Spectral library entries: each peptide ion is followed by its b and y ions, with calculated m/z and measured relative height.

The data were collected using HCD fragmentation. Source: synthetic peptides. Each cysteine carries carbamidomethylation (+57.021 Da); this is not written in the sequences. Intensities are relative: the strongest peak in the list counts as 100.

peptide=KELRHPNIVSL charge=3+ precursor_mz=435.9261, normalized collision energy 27
110.071 (1%) <imm. H>
132.102 (39%) <y1+>
219.134 (55%) <y2+>
258.145 (1%) <b2+>
318.202 (1%) <y3+>
332.698 (2%) <b5++>
381.224 (1%) <b6++>
438.246 (46%) <b7++>
494.788 (100%) <b8++>
527.330 (2%) <b4+>
544.322 (85%) <b9++>
545.329 (9%) <y5+>
587.838 (64%) <b10++>
664.389 (9%) <b5+>
875.485 (1%) <b7+>
988.569 (2%) <b8+>

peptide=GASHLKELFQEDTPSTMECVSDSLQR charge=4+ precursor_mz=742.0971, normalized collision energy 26
129.066 (2%) <b2+>
175.119 (11%) <y1+>
303.178 (8%) <y2+>
353.180 (2%) <y6++>
402.714 (3%) <y7++>
416.262 (5%) <y3+>
466.241 (1%) <b5+>
482.729 (7%) <y8++>
503.294 (20%) <y4+>
581.285 (2%) <b16+++>
612.771 (1%) <y10++>
618.321 (23%) <y5+>
667.979 (3%) <b18+++>
705.353 (100%) <y6+>
728.857 (27%) <b13++>
777.383 (7%) <b14++>
783.356 (2%) <b21+++>
804.421 (31%) <y7+>
820.899 (10%) <b15++>
871.423 (31%) <b16++>
936.943 (16%) <b17++>
946.441 (4%) <y24+++>
964.452 (22%) <y8+>
1001.465 (21%) <b18++>
1081.480 (8%) <b19++>
1093.494 (7%) <y9+>
1456.707 (7%) <b13+>

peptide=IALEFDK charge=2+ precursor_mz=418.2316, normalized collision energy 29
147.113 (22%) <y1+>
185.128 (50%) <b2+>
262.140 (29%) <y2+>
298.213 (2%) <b3+>
326.171 (1%) <y5++>
409.208 (55%) <y3+>
538.251 (27%) <y4+>
651.335 (80%) <y5+>
722.372 (100%) <y6+>

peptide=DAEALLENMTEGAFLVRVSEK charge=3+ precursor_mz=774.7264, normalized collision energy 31
147.113 (27%) <y1+>
187.071 (28%) <b2+>
316.114 (38%) <b3+>
387.151 (53%) <b4+>
500.235 (22%) <b5+>
668.367 (16%) <y12++>
790.909 (33%) <y14++>
855.430 (87%) <y15++>
911.972 (100%) <y16++>
968.514 (34%) <y17++>
977.578 (14%) <y8+>
1004.033 (26%) <y18++>
1068.554 (18%) <y19++>
1105.636 (15%) <y10+>

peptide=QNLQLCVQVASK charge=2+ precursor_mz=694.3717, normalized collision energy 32
147.113 (23%) <y1+>
234.145 (53%) <y2+>
243.109 (73%) <b2+>
305.182 (72%) <y3+>
356.193 (62%) <b3+>
396.208 (4%) <y7++>
404.250 (49%) <y4+>
452.750 (1%) <y8++>
516.779 (2%) <y9++>
532.309 (43%) <y5+>
573.321 (2%) <y10++>
597.336 (7%) <b5+>
631.377 (43%) <y6+>
757.366 (2%) <b6+>
791.408 (100%) <y7+>
856.435 (3%) <b7+>
904.492 (97%) <y8+>
984.493 (1%) <b8+>
1032.551 (42%) <y9+>
1145.635 (32%) <y10+>
1241.631 (1%) <b11+>
1259.678 (4%) <y11+>

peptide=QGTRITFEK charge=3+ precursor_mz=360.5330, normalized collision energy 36
147.113 (100%) <y1+>
186.087 (10%) <b2+>
212.116 (1%) <y3++>
222.122 (14%) <b4++>
276.155 (44%) <y2+>
287.135 (3%) <b3+>
397.232 (3%) <y6++>
402.722 (4%) <b7++>
423.224 (36%) <y3+>
443.236 (11%) <b4+>
447.756 (1%) <y7++>
467.243 (4%) <b8++>
476.267 (4%) <y8++>
524.271 (18%) <y4+>
556.320 (3%) <b5+>
637.356 (2%) <y5+>
657.368 (1%) <b6+>

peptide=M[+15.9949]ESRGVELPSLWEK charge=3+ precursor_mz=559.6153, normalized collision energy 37
147.113 (31%) <y1+>
276.155 (24%) <y2+>
277.085 (3%) <b2+>
289.124 (2%) <b5++>
338.658 (6%) <b6++>
380.205 (36%) <y6++>
403.179 (11%) <b7++>
462.235 (40%) <y3+>
501.269 (6%) <y8++>
550.803 (2%) <y9++>
575.319 (24%) <y4+>
577.240 (7%) <b5+>
662.351 (48%) <y5+>
676.308 (20%) <b6+>
700.880 (8%) <y12++>
759.404 (100%) <y6+>
805.351 (97%) <b7+>
872.488 (7%) <y7+>
918.435 (16%) <b8+>
1001.530 (3%) <y8+>

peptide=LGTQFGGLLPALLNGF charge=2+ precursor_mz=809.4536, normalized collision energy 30
166.086 (100%) <y1+>
223.108 (31%) <y2+>
337.151 (13%) <y3+>
547.287 (14%) <b5+>
661.330 (22%) <b7+>
731.409 (16%) <y7+>
774.414 (41%) <b8+>
887.499 (64%) <b9+>
1055.588 (61%) <b11+>
1168.672 (30%) <b12+>

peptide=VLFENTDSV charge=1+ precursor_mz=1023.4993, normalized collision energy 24
213.160 (12%) <b2+>
320.145 (4%) <y3+>
360.228 (12%) <b3+>
421.193 (5%) <y4+>
489.271 (27%) <b4+>
535.236 (45%) <y5+>
603.314 (42%) <b5+>
664.278 (36%) <y6+>
704.361 (49%) <b6+>
811.347 (71%) <y7+>
819.388 (100%) <b7+>
906.420 (55%) <b8+>
924.431 (9%) <y8+>

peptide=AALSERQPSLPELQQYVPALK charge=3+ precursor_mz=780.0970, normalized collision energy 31
143.081 (6%) <b2+>
147.113 (7%) <y1+>
256.166 (5%) <b3+>
260.197 (9%) <y2+>
331.234 (4%) <y3+>
343.198 (2%) <b4+>
378.704 (2%) <b7++>
409.742 (1%) <y7++>
427.230 (2%) <b8++>
428.287 (100%) <y4+>
470.746 (6%) <b9++>
472.240 (1%) <b5+>
473.771 (1%) <y8++>
527.288 (1%) <b10++>
527.355 (15%) <y5+>
530.313 (2%) <y9++>
575.814 (2%) <b11++>
628.341 (7%) <b6+>
640.336 (5%) <b12++>
643.361 (36%) <y11++>
690.419 (20%) <y6+>
696.878 (2%) <b13++>
699.903 (2%) <y12++>
756.400 (16%) <b7+>
760.907 (1%) <b14++>
818.477 (21%) <y7+>
824.936 (3%) <b15++>
853.453 (1%) <b8+>
906.468 (3%) <b16++>
934.025 (1%) <y16++>
940.485 (15%) <b9+>
946.536 (15%) <y8+>
998.547 (1%) <y17++>
1042.063 (5%) <y18++>
1053.569 (67%) <b10+>
1059.620 (9%) <y9+>
1098.605 (2%) <y19++>
1188.662 (3%) <y10+>
1279.664 (12%) <b12+>
1285.715 (20%) <y11+>
1392.748 (6%) <b13+>
1398.799 (1%) <y12+>
1520.807 (2%) <b14+>

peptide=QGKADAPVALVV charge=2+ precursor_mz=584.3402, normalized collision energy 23
118.086 (1%) <y1+>
186.087 (1%) <b2+>
217.155 (18%) <y2+>
314.182 (1%) <b3+>
330.239 (2%) <y3+>
334.672 (1%) <b7++>
384.206 (3%) <b8++>
385.219 (1%) <b4+>
401.276 (1%) <y4+>
419.725 (63%) <b9++>
476.267 (100%) <b10++>
500.246 (1%) <b5+>
525.801 (30%) <b11++>
571.283 (4%) <b6+>
597.397 (1%) <y6+>
668.336 (1%) <b7+>
668.434 (1%) <y7+>
767.405 (4%) <b8+>
838.442 (24%) <b9+>
951.526 (28%) <b10+>
1050.594 (1%) <b11+>